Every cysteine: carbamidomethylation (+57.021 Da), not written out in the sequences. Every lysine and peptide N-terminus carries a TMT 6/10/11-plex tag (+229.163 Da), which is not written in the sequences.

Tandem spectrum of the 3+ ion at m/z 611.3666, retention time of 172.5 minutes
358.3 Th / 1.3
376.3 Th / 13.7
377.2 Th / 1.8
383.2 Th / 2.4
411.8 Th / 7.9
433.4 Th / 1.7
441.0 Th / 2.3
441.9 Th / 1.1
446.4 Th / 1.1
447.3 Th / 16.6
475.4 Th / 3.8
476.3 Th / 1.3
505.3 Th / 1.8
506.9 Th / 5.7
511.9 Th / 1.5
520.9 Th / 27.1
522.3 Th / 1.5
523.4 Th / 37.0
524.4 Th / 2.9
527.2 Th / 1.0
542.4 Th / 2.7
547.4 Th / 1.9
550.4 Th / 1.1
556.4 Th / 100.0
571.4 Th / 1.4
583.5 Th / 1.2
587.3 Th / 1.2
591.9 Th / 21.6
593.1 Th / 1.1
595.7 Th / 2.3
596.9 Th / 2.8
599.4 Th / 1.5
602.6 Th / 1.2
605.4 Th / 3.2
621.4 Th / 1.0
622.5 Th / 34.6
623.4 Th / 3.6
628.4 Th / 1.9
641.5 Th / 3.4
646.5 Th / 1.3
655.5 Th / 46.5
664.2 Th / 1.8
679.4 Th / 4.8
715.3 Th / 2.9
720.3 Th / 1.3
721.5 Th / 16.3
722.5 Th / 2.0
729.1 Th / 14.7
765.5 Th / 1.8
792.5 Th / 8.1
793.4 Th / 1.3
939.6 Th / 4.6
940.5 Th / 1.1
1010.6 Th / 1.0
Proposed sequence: DLIGHGAFAVVFK [high, 99%]
PTMs: only the fixed ones | Molecular formula: C82[13C]8H140N18[15N]2O20 | Calculated monoisotopic mass: 1831.0762 Da | Precursor mass error: +1.0 ppm | Share of listed intensity explained: 80% | Bond coverage: 8 of 12 | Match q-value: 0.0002 | Organism: Homo sapiens
Matched peaks: {"376.3": "y1", "377.2": "y1 iso1", "383.2": "b5^2", "411.8": "b6^2", "447.3": "b7^2", "520.9": "b8^2", "523.4": "y2", "524.4": "y2 iso1", "556.4": "b9^2", "596.9": "b10-H2O^2", "622.5": "y3", "623.4": "y3 iso1", "655.5": "b11^2", "721.5": "y4", "722.5": "y4 iso1", "729.1": "b12^2", "792.5": "y5", "793.4": "y5 iso1", "939.6": "y6", "940.5": "y6 iso1"}

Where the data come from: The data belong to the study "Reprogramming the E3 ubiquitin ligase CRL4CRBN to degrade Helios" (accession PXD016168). The sample analysed here came from Homo sapiens. The sample: run type: fraction series; strain: Jurkat; material: cells; health: T-cell acute lymphoblastic leukemia cell line; time: 4 hours; tmt channels: vehicle (DMSO) x3, ALV1 1 µM, ALV2 1 µM; fraction: 7. Proteins were proteolysed with trypsin. Instrument: Orbitrap Fusion Lumos; fragmentation: CID. The fragment scans are low resolution (about ±0.5 m/z).